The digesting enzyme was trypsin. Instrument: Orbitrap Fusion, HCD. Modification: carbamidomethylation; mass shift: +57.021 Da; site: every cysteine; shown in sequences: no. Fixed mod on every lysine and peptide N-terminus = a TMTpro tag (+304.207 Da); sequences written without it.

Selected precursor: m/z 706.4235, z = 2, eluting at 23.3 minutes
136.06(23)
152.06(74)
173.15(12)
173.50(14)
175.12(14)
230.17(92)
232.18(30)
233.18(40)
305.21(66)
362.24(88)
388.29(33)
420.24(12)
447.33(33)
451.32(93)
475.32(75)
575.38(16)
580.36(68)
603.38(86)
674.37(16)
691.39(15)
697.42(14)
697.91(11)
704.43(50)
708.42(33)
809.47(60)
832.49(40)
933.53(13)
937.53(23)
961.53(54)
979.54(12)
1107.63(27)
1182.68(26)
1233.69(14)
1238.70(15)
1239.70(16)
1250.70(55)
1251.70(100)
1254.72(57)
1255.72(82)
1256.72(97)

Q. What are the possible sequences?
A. GLQTQEK (99%)

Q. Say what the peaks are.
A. cleaved tag (305.21), b1 (362.24), a2 (447.33), y1 (451.32), b2 (475.32), a3 (575.38), y2 (580.36), b3 (603.38), y3-NH3 (691.39), prec-H2O++ (697.42), prec-NH3++ (697.91), b4 (704.43), y3 (708.42), y4 (809.47), b5 (832.49), a6 (933.53), y5 (937.53), b6 (961.53)

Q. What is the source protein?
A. LYR motif-containing protein 1 (Lyrm1, B2RYU8), residues 99 to 105; it is shared, with other genes numbering 1.

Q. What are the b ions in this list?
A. b1, b2, b3, b4, b5 and b6.

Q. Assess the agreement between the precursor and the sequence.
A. Theoretical m/z 706.4237; mass error -0.2 ppm.

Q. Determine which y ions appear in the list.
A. y1, y2, y3, y4 and y5.